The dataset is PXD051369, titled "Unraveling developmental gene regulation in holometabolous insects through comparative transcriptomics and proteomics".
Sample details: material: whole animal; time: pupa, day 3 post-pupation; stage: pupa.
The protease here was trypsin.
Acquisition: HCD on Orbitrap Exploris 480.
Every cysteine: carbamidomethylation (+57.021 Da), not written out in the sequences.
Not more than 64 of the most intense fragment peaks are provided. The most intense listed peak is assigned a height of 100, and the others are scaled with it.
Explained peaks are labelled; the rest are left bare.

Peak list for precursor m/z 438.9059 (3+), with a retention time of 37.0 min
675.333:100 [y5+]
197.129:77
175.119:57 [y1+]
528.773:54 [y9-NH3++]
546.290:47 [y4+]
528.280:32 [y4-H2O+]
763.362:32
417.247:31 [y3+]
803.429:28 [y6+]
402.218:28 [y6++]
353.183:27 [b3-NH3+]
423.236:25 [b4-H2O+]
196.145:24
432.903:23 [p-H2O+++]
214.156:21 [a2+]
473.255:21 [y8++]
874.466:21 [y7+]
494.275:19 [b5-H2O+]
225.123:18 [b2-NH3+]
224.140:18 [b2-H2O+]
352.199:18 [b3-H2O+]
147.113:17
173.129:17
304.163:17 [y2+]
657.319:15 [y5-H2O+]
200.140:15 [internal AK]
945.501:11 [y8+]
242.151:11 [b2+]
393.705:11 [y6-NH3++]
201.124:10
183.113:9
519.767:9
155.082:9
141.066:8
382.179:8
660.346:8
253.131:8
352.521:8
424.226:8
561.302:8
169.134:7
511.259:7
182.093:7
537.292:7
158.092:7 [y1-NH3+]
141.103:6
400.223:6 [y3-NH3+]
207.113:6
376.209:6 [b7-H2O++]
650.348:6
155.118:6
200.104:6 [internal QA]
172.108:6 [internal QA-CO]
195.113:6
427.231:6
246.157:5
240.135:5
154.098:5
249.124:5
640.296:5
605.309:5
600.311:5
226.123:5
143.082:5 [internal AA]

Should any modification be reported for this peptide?
No modification to report.

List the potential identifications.
QLQAAKEELER - near certain, 99%

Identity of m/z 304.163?
m/z 304.163 = y2+; the last 2 residues (ER), charge 1+.